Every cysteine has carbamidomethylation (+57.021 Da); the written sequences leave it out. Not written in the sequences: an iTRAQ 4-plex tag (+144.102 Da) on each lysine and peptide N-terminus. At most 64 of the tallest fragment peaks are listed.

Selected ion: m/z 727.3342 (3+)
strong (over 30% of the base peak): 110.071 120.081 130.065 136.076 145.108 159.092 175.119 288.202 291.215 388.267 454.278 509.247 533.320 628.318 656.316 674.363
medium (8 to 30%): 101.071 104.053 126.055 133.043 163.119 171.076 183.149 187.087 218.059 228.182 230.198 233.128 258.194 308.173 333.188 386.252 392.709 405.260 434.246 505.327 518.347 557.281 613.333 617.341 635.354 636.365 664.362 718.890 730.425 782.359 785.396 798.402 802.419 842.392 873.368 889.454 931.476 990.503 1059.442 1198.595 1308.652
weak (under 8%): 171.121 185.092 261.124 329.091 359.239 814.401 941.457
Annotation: 101.071 imm. Q, 104.053 imm. M, 120.081 imm. F, 133.043 imm. C(cam), 136.076 imm. Y, 145.108 tag ion, 159.092 imm. W, 218.059 CG internal, 291.215 y1, 308.173 b1, 454.278 y2, 509.247 b3, 617.341 y3, 628.318 a4, 656.316 b4, 674.363 y4, 785.396 y5-NH3, 802.419 y5, 814.401 a5, 842.392 b5, 889.454 y6, 990.503 y7, 1059.442 b7
First choice: YSNFWCGMTSQGYYK
Estimated confidence: firm, 99%
Formula: C94[13C]6H138N22[15N]2O27S2 | Theoretical neutral mass: 2178.9747 Da | Error: +2.8 ppm | Matched intensity: 58% | Cleavages seen: 12 of 14 | Species: Mus musculus | Precursor neutral mass: 2178.981 Da | Residues whose order the peaks leave open: S2-N3, C6-G7

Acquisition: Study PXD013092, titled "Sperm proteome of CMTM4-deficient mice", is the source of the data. The sample derives from Mus musculus. The sample: material: sperm; itraq mix: Cmtm4 knockout and wild type. Protease used: trypsin. Mass spectrometer: Q Exactive.